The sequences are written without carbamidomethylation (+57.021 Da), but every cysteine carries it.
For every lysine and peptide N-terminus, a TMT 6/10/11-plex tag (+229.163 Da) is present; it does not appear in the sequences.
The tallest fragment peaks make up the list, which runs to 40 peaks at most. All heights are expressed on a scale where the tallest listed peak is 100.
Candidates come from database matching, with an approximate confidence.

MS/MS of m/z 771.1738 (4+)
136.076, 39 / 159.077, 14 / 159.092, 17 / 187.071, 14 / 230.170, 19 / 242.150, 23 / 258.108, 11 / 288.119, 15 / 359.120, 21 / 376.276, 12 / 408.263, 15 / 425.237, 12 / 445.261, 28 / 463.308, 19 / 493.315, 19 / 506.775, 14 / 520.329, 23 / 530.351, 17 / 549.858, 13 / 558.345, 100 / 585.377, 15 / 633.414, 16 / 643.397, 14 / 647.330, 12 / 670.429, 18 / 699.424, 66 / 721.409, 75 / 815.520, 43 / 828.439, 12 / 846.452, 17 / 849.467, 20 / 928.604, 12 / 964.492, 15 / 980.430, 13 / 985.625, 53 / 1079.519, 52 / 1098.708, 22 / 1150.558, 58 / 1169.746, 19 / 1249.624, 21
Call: TNLYQDDAVTGEAAGLALGLVM(+15.99)LGSK
Estimated probability: 90%
Other contenders: none
PTMs: oxidation on M22 | Elemental formula: C129[13C]8H227N31[15N]2O44S | Monoisotopic mass: 3080.6469 Da | Error: +6.2 ppm | Share of listed intensity explained: 75% | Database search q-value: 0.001 | Protein: 26S proteasome non-ATPase regulatory subunit 1 (PSMD1, Q99460) | Taxon: Homo sapiens | Neutral mass: 3080.666 Da
What each peak is:
ion	m/z
y1	376.276
y2	463.308
y3	520.329
y4	633.414
b2	445.261
b3	558.345
b4	721.409
b5	849.467
b6	964.492
b7	1079.519
b8	1150.558
b9	1249.624
y6-CH4SO	815.520
y7-CH4SO	928.604
y8-CH4SO	985.625
y9-CH4SO	1098.708
y10-CH4SO	1169.746
a3	530.351
int TG	159.077
int DA	187.071
int AGL	242.150
int GEA	258.108
int TGE	288.119
int QDD	359.120
imm. Y	136.076
whole tag	230.170

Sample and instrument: Derived from Homo sapiens. Sample conditions: material: lung tissue; clinical group: never-smoker lung adenocarcinoma without EGFR or ALK alteration; extract: tryptic peptides, high-pH reversed-phase fraction, global proteome; fraction: 13. The peptides result from digestion with trypsin. Fragmentation was carried out by HCD, with Q Exactive as the instrument.